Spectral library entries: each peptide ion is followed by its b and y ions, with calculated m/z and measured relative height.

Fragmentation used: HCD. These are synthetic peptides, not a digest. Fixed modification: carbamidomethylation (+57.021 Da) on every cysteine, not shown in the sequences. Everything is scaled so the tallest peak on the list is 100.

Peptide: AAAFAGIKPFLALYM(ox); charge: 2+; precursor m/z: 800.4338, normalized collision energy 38
143.081=18[b2] 166.053=100[y1] 214.119=27[b3] 329.117=70[y2] 361.187=12[b4]
442.201=3[y3] 489.246=18[b6] 602.330=8[b7] 730.425=2[b8] 870.443=2[y7]
974.546=3[b10] 998.538=1[y8] 1087.630=3[b11] 1158.667=7[b12] 1271.751=1[b13]

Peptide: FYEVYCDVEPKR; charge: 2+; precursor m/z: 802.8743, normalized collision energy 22
175.119=20[y1] 311.139=48[b2] 400.267=73[y3] 440.182=80[b3] 529.309=26[y4]
533.753=9[y8++] 539.250=42[b4] 583.287=22[y9++] 628.378=20[y5] 647.808=63[y10++]
702.313=13[b5] 729.340=22[y11++] 743.405=21[y6] 862.344=6[b6] 903.435=56[y7]
977.371=11[b7] 1066.499=100[y8] 1076.439=9[b8] 1165.567=33[y9] 1205.482=22[b9]
1294.610=30[y10] 1430.630=3[b11]

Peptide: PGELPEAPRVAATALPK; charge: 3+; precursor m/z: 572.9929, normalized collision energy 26
147.113=2[y1] 155.081=10[b2] 244.166=33[y2] 284.124=28[b3] 357.250=2[y3]
397.208=26[b4] 547.838=13[y11++] 594.822=1[b12++] 612.359=3[y12++] 623.304=4[b6]
645.346=4[b13++] 660.885=100[y13++] 680.865=15[b14++] 694.341=1[b7] 717.427=21[y14++]
737.407=8[b15++] 781.949=19[y15++] 810.459=51[y16++] 1360.722=1[b14]

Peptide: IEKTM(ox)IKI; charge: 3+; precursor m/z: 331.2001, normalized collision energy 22
132.102=10[y1] 243.134=3[b2] 260.197=9[y2] 373.281=4[y3] 375.233=20[y6++]
430.749=100[b7++] 439.754=84[y7++] 520.316=3[y4] 619.312=3[b5] 621.364=18[y5]

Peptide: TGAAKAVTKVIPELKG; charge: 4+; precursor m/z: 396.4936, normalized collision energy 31
159.076=25[b2] 204.134=35[y2] 230.114=15[b3] 272.160=46[y5++] 301.151=5[b4]
317.218=34[y3] 414.751=5[b9++] 429.246=5[b5] 442.284=6[y8++] 446.261=16[y4]
451.954=2[y13+++] 464.285=9[b10++] 494.640=9[y15+++] 500.283=6[b6] 520.827=3[b11++]
542.342=4[y10++] 543.314=100[y5] 577.861=3[y11++] 599.351=16[b7] 656.398=14[y6]
700.399=5[b8] 755.466=6[y7] 828.494=4[b9] 883.561=2[y8]

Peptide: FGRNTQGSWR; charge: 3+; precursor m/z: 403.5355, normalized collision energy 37
175.119=71[y1] 205.097=4[b2] 224.619=3[y3++] 288.648=5[b5++] 361.198=45[y2]
448.230=22[y3] 475.241=20[b4] 502.755=2[y8++] 505.252=100[y4] 531.265=33[y9++]
576.289=9[b5] 633.310=10[y5] 734.358=4[y6] 848.401=5[y7]